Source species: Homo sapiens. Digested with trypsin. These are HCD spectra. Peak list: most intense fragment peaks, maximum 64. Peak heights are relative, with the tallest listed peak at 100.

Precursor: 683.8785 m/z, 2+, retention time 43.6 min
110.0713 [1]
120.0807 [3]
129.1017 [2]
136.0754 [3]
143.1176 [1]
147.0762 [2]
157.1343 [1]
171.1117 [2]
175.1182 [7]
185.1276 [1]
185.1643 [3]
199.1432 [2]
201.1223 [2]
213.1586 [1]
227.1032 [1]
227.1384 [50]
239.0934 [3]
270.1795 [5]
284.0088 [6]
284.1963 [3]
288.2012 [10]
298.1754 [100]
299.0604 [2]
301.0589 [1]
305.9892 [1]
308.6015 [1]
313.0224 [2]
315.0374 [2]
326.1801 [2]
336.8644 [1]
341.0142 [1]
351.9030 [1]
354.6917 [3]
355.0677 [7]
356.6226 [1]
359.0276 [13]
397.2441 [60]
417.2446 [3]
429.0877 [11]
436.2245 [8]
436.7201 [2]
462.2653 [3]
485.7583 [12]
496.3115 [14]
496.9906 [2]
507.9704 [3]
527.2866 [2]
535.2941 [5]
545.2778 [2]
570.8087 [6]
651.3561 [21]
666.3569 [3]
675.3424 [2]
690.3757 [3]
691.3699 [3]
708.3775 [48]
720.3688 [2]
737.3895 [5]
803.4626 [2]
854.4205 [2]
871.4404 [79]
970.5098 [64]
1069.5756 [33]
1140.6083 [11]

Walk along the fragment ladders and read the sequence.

The precursor's neutral mass is 1365.742 Da, given m/z 683.8785 and charge 2+.

y series, C-terminal end first, starting from the mass of water plus a proton (19.018):
y1 175.1182: +156.1004 = R
y2 288.2012: +113.0830 = L/I
y3 417.2446: +129.0434 = E
y5 651.3561: +234.1115 = a gap (could be A + Y, or F + S, or H + P, in either order)
y6 708.3775: +57.0214 = G
y7 871.4404: +163.0629 = Y
y8 970.5098: +99.0694 = V
y9 1069.5756: +99.0658 = V
y10 1140.6083: +71.0327 = A
Last y ion to whole peptide (MH+): 226.14 = residues left unassigned

b-ion series, N-terminus onward, starting at 1.007 (a proton):
b? 227.1384: +226.1311 = residues left unassigned
b? 298.1754: +71.0370 = A
b? 397.2441: +99.0687 = V
b? 496.3115: +99.0674 = V

What the steps support is [226.1311]AVVYG[234.1115]ELR; they leave the rest open. I and L are not distinguished.

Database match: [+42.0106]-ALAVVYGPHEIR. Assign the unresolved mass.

[+42.0106]-AL weighs 226.132, for the gap of 226.1311.
PH weighs 234.112, for the gap of 234.1115.
The peptide's calculated mass is 1365.740 Da.

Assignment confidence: high, 99%
Ion assignments: 110.0713 is Imm-H | 136.0754 is Imm-Y | 143.1176 is internal AV-CO | 157.1343 is internal LA-CO | 171.1117 is internal AV | 175.1182 is y(1) | 185.1276 is internal LA | 199.1432 is a(2) | 227.1384 is b(2) | 270.1795 is a(3) | 284.1963 is internal LAV | 288.2012 is y(2) | 298.1754 is b(3) | 354.6917 is y(6) 2+ | 397.2441 is b(4) | 417.2446 is y(3) | 436.2245 is y(7) 2+ | 485.7583 is y(8) 2+ | 496.3115 is b(5) | 535.2941 is y(9) 2+ | 570.8087 is y(10) 2+ | 651.3561 is y(5) | 708.3775 is y(6) | 854.4205 is y(7)-NH3 | 871.4404 is y(7) | 970.5098 is y(8) | 1069.5756 is y(9) | 1140.6083 is y(10)